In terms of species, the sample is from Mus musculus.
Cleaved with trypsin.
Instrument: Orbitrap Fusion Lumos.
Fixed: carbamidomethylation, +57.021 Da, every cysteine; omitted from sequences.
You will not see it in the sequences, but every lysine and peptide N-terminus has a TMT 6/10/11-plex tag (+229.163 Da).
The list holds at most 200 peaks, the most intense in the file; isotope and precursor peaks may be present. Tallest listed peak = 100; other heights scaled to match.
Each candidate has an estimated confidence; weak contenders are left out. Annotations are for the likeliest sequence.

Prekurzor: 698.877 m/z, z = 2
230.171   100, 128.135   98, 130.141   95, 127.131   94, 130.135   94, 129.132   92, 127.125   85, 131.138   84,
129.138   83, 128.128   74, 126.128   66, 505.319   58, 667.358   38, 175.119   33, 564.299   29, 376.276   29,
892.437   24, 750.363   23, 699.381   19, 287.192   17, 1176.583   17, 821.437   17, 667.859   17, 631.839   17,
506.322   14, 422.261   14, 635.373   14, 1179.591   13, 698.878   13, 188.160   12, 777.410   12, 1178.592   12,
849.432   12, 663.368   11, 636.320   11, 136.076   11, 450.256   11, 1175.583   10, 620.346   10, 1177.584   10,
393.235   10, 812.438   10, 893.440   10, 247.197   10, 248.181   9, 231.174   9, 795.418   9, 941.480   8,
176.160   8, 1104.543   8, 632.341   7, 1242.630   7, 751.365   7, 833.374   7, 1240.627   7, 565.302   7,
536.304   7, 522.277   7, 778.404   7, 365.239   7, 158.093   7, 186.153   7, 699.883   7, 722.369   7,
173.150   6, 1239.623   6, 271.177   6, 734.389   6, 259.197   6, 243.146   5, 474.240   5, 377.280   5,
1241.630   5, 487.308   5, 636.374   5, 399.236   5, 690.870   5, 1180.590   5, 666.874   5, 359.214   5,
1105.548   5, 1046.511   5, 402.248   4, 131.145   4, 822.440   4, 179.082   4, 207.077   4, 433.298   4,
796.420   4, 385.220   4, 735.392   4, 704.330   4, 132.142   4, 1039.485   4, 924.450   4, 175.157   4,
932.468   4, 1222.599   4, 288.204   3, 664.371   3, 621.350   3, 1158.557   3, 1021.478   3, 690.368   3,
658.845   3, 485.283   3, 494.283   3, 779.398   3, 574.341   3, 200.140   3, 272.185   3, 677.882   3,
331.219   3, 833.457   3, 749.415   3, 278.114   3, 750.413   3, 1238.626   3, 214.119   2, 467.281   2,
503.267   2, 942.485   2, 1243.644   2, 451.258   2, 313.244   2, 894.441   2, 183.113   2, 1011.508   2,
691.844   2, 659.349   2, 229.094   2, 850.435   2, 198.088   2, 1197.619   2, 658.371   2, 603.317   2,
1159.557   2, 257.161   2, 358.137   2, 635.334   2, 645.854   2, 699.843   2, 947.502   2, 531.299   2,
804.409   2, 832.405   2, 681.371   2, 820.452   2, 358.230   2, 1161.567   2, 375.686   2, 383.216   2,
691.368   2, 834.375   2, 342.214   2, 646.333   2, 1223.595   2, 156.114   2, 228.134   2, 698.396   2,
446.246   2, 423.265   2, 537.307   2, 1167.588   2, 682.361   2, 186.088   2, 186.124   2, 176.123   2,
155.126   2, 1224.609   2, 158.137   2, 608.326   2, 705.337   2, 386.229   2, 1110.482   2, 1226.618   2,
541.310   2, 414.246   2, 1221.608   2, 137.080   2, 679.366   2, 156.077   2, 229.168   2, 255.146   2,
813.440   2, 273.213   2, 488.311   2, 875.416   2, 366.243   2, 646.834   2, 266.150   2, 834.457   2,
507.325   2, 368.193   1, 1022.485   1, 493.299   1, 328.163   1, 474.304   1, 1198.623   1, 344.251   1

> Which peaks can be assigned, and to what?
ion	m/z
y1	376.276
y2	505.319
y3	620.346
y4	734.389
y5	833.457
y6	947.502
b1	287.192
b2	450.256
b3	564.299
b4	663.368
b5	777.410
b6	892.437
b7	1021.478
y2-H2O	487.308
y3-NH3	603.317
b6-NH3	875.416
a1	259.197
a2	422.261
a3	536.304
a4	635.373
a5	749.415
prec-NH3^2	690.368
prec^2	698.878
int(NVN)	328.163
imm Y	136.076
intact tag	230.171
reporter	126.128
reporter	127.125
reporter	127.131
reporter	128.128
reporter	128.135
reporter	129.132
reporter	129.138
reporter	130.135
reporter	130.141
reporter	131.138
reporter	131.145
reporter+i	132.142
imm Y+i	137.080
intact tag+i	231.174
y1+i	377.280
a2+i	423.265
b2+i	451.258
y2-H2O+i	488.311
y2+i	506.322
y2+2i	507.325
a3+i	537.307
b3+i	565.302
y3+i	621.350
a4+i	636.374
b4+i	664.371
prec-NH3^2+i	690.870
prec-NH3^2+2i	691.368
prec^2+i	699.381
prec^2+2i	699.883
y4+i	735.392
a5+i	750.413
y5+i	834.457
b6+i	893.440
b6+2i	894.441
b7+i	1022.485

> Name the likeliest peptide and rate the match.
1. GYNVNDEK, 99%
Apparently also in the isolation window: YENNVM(ox)NIR/2 at m/z 699.36, with y1 175.119, y2 288.204, y3 402.248, b2 522.277, b3 636.320, b4 750.363, b5 849.432, b8 1223.595